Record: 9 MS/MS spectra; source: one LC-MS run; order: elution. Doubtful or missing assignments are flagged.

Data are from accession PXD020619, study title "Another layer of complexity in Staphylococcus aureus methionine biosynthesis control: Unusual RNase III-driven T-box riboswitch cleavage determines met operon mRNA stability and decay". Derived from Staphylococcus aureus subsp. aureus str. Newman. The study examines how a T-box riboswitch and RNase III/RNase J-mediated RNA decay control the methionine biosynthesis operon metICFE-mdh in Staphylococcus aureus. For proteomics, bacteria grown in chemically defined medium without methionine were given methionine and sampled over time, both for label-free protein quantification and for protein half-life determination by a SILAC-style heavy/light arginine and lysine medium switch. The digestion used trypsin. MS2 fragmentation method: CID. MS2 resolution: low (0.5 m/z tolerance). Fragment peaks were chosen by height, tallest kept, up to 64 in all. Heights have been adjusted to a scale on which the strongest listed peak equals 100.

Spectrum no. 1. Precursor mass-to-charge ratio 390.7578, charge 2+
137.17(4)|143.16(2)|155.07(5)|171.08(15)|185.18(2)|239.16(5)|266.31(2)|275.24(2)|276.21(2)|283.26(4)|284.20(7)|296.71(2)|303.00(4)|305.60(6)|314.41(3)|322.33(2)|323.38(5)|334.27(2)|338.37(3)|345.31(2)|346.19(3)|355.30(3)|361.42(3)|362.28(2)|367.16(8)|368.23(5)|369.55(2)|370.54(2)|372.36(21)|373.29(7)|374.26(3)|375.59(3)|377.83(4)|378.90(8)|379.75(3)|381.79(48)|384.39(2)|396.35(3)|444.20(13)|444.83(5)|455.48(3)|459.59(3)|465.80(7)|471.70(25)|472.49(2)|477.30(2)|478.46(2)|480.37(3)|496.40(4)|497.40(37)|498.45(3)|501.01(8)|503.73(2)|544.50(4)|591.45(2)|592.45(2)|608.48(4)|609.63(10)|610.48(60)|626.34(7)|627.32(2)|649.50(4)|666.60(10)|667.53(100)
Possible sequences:
  IGLTLQK[Label:13C(6)15N(2)], 0.99
Chemical formula: C29[13C]6H65N7[15N]2O10
Measured neutral mass: 779.501 Da
Peak identities:
* 137.17 = y1-H2O
* 143.16 = a2
* 155.07 = y1
* 171.08 = b2
* 283.26 = y2
* 284.20 = b3
* 367.16 = b4-H2O
* 381.79 = parent-H2O²⁺
* 396.35 = y3
* 497.40 = y4
* 608.48 = b6-H2O
* 610.48 = y5
* 626.34 = b6
* 627.32 = b6 M+1
* 649.50 = y6-H2O
* 667.53 = y6

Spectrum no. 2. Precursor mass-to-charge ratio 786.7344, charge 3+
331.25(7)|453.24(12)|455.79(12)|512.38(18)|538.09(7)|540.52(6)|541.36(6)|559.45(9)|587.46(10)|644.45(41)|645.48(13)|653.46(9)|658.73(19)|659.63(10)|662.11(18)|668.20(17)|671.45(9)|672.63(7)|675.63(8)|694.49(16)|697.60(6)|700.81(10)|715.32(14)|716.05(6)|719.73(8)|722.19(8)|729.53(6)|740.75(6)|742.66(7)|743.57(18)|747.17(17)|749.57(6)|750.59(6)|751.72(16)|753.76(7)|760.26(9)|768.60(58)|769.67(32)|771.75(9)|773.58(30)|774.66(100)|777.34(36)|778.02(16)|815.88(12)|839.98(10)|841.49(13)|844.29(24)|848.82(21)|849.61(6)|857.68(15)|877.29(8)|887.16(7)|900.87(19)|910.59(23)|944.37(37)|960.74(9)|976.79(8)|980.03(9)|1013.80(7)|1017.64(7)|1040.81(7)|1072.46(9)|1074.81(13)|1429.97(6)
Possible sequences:
  EFGHSLGHGIGLEIHEGPMLAR with an M+1 precursor, 0.99
Chemical formula: C104H161N31O30S
Measured neutral mass: 2357.181 Da (M+1 peak)
Peak identities:
* 453.24 = b4-H2O
* 455.79 = y8²⁺
* 512.38 = y9²⁺
* 587.46 = y5
* 644.45 = y6
* 645.48 = y6 M+1
* 662.11 = y12²⁺
* 668.20 = b13²⁺
* 671.45 = b6
* 675.63 = y19³⁺
* 694.49 = y20³⁺
* 743.57 = y21³⁺
* 747.17 = y14²⁺
* 773.58 = y7
* 815.88 = y15²⁺
* 844.29 = y16²⁺
* 857.68 = b16²⁺
* 877.29 = b17-H2O²⁺
* 900.87 = y17²⁺
* 910.59 = y8
* 944.37 = y18²⁺
* 1017.64 = b10-H2O
* 1429.97 = b14-H2O

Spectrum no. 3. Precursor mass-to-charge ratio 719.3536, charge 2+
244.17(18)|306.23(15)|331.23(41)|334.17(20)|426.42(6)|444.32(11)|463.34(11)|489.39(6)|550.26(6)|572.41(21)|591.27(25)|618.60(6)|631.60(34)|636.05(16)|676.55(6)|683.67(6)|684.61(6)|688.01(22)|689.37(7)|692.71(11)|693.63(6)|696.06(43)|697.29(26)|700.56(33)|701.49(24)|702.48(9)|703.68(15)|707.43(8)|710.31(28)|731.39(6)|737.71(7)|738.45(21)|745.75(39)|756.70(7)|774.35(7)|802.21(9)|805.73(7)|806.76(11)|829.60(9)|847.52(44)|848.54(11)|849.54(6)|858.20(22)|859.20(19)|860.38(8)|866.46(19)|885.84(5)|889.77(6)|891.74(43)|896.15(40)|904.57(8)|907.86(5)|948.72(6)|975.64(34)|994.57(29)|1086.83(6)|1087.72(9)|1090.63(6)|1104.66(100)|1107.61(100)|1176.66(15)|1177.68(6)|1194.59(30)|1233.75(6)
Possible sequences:
  [Carbamidomethyl]-FEEQFQQLSPK, 0.85
Chemical formula: C65H96N16O21
Measured neutral mass: 1436.693 Da
Peak identities:
* 244.17 = y2
* 306.23 = a2
* 331.23 = y3
* 334.17 = b2
* 426.42 = y4-H2O
* 444.32 = y4
* 463.34 = b3
* 572.41 = y5
* 591.27 = b4
* 700.56 = y6
* 738.45 = b5
* 829.60 = y7-H2O
* 847.52 = y7
* 848.54 = y7 M+1
* 866.46 = b6
* 975.64 = y8
* 994.57 = b7
* 1087.72 = y9-NH3
* 1090.63 = b8-NH3
* 1104.66 = y9
* 1107.61 = b8
* 1176.66 = b9-H2O
* 1194.59 = b9
* 1233.75 = y10

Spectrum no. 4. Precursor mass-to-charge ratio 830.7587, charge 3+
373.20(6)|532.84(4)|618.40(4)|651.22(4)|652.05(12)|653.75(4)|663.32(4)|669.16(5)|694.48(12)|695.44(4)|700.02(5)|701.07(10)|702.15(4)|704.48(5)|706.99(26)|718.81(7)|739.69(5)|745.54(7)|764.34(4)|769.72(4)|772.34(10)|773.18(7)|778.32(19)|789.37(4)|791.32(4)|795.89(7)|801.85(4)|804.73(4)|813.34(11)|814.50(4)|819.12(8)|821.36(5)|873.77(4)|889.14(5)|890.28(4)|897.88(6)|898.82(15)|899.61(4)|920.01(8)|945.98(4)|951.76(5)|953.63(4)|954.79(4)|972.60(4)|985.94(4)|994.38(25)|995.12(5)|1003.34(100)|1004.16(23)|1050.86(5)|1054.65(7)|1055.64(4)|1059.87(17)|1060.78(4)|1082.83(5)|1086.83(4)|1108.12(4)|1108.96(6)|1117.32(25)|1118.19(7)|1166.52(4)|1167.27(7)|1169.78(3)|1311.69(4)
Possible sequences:
  SAVDLPIHLHTHDTSGN[Deamidated]GLLTYK, 0.95
Chemical formula: C110H172N30O36
Measured neutral mass: 2489.254 Da
Peak identities:
* 373.20 = b4
* 694.48 = y6
* 695.44 = y6 M+1
* 704.48 = y13²⁺
* 706.99 = y19³⁺
* 778.32 = y21³⁺
* 813.34 = b15²⁺
* 898.82 = b17²⁺
* 953.63 = y9
* 994.38 = y18-H2O²⁺ or y18-NH3²⁺
* 1003.34 = y18²⁺
* 1054.65 = y10
* 1055.64 = y10 M+1
* 1059.87 = y19²⁺
* 1117.32 = y20²⁺

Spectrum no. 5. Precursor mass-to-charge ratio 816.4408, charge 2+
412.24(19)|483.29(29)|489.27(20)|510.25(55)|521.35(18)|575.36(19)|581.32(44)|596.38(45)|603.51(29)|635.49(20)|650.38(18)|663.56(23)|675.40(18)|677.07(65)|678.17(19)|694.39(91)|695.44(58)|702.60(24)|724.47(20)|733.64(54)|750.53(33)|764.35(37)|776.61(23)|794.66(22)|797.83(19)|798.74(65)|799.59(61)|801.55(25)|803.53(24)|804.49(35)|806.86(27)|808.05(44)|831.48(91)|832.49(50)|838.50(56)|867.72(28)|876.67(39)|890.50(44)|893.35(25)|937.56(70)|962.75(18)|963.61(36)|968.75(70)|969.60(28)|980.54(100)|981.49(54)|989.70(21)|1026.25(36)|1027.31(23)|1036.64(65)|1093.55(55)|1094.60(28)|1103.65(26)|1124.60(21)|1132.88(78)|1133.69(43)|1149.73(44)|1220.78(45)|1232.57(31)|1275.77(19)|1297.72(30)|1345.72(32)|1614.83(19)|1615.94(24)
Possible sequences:
  [Delta:H(2)C(2)]-SANIALVVYADGEKR, 0.65
Measured neutral mass: 1630.867 Da
Peak identities:
* 412.24 = b4
* 483.29 = b5
* 489.27 = y4
* 575.36 = y10²⁺
* 596.38 = b6
* 675.40 = y6
* 724.47 = y13²⁺
* 776.61 = b8-H2O
* 794.66 = b8
* 838.50 = y7
* 937.56 = y8
* 1036.64 = y9
* 1149.73 = y10
* 1220.78 = y11

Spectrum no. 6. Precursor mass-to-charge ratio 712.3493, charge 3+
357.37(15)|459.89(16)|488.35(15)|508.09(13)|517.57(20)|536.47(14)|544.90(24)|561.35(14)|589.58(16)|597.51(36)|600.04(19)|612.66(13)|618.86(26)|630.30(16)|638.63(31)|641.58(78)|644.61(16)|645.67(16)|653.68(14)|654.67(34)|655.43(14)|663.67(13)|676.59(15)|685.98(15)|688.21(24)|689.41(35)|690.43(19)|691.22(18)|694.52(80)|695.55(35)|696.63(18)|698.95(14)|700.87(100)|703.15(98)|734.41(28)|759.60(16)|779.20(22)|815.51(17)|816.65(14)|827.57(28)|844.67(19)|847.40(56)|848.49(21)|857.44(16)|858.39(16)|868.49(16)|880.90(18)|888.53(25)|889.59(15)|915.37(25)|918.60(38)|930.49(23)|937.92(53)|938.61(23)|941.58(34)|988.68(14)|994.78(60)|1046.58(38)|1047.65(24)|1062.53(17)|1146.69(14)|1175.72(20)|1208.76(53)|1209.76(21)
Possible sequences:
  RMEWMLAQFNNPQNNIK with an M+1 precursor, 0.99
Chemical formula: C93H144N28O26S2
Measured neutral mass: 2134.026 Da (M+1 peak)
Peak identities:
* 357.37 = y6²⁺ or y3-NH3
* 459.89 = b7²⁺
* 488.35 = y4
* 544.90 = y9²⁺
* 597.51 = b9²⁺
* 644.61 = y11²⁺
* 654.67 = b10²⁺
* 700.87 = y12²⁺
* 734.41 = b5
* 827.57 = y7
* 847.40 = b6
* 848.49 = b6 M+1
* 880.90 = b14²⁺
* 918.60 = b7
* 937.92 = b15²⁺
* 941.58 = y8
* 994.78 = b16²⁺
* 1046.58 = b8
* 1047.65 = b8 M+1

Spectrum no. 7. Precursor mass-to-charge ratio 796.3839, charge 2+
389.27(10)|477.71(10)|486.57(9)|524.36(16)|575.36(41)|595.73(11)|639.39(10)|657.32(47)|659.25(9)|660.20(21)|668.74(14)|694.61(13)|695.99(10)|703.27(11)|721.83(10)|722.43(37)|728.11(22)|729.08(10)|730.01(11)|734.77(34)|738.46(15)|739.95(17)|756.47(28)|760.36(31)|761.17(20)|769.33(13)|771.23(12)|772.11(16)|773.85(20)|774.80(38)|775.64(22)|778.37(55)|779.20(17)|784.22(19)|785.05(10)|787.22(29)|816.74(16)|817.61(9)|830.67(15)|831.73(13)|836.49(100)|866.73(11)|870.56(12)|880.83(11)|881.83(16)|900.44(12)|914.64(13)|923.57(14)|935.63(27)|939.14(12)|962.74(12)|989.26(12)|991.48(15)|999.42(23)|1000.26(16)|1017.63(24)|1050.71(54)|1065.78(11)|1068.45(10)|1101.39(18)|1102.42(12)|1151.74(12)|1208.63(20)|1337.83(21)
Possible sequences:
  [Delta:H(2)C(2)]-IDEGTDVNFGELTR, 0.65
Measured neutral mass: 1590.753 Da
Peak identities:
* 389.27 = y3
* 524.36 = b5-H2O
* 575.36 = y5
* 639.39 = b6-H2O
* 657.32 = b6
* 722.43 = y6
* 738.46 = b7-H2O
* 756.47 = b7
* 836.49 = y7
* 870.56 = b8
* 935.63 = y8
* 1017.63 = b9
* 1050.71 = y9
* 1151.74 = y10
* 1208.63 = y11
* 1337.83 = y12

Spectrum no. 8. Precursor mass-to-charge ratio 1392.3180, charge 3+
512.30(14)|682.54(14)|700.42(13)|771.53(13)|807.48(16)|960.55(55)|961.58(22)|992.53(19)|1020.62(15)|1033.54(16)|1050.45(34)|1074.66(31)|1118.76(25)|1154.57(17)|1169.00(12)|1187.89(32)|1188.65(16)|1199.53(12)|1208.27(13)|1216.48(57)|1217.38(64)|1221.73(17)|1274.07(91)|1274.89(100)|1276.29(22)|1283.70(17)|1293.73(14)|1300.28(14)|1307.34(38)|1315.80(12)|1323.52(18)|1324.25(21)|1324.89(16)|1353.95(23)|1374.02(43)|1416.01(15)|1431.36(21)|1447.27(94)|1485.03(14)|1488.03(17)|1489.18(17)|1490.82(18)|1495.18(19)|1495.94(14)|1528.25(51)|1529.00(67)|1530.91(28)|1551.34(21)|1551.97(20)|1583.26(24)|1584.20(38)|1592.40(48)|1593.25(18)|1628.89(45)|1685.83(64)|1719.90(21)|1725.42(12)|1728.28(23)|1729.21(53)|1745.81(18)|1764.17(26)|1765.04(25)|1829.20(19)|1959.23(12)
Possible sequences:
  AGEVYEASNAQYFVVDPVMVC[Carbamidomethyl]KGEDEVLN[Deamidated]PGNTEAMIK, 0.30
  AGEVYEASNAQYFVVDPVMVC[Carbamidomethyl]KGEDEVLNPGN[Deamidated]TEAMIK, 0.05
The doubt is over which residue is modified.
Measured neutral mass: 4173.932 Da
Peak identities for the leading candidate:
* 807.48 = b8
* 960.55 = y9
* 961.58 = y9 M+1
* 992.53 = b10
* 1118.76 = y20²⁺
* 1216.48 = y22²⁺
* 1274.07 = y23²⁺
* 1283.70 = b12
* 1323.52 = y24²⁺
* 1528.25 = y27²⁺
* 1583.26 = y28-H2O²⁺
* 1592.40 = y28²⁺
* 1628.89 = b15
* 1728.28 = y31²⁺
* 1764.17 = y32²⁺
* 1959.23 = y35²⁺

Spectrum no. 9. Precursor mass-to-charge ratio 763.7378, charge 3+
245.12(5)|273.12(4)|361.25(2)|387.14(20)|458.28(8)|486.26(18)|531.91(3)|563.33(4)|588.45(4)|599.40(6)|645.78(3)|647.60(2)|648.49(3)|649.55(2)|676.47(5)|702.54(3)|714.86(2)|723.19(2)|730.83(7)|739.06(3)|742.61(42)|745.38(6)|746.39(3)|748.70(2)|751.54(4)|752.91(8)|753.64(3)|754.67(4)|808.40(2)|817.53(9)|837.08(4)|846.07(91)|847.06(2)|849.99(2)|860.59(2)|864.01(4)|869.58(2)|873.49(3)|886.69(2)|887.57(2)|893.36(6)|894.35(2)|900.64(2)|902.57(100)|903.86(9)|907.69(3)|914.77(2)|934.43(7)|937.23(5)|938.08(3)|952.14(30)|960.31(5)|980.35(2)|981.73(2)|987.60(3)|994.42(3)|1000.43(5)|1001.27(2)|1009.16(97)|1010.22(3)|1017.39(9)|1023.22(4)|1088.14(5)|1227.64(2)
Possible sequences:
  [Delta:H(2)C(2)]-VFNVLGETIDLKEEISDSVR, 0.85
Measured neutral mass: 2288.192 Da
Peak identities:
* 245.12 = a2
* 273.12 = b2
* 361.25 = y3
* 387.14 = b3
* 458.28 = a4 or y4-H2O
* 486.26 = b4
* 563.33 = y5
* 588.45 = y10²⁺
* 599.40 = b5
* 645.78 = y11²⁺
* 676.47 = y6
* 702.54 = y12²⁺
* 742.61 = b13²⁺
* 752.91 = y13²⁺
* 817.53 = y14²⁺
* 846.07 = y15²⁺
* 864.01 = b15²⁺
* 902.57 = y16²⁺
* 934.43 = y8
* 952.14 = y17²⁺
* 1009.16 = y18²⁺
* 1227.64 = b11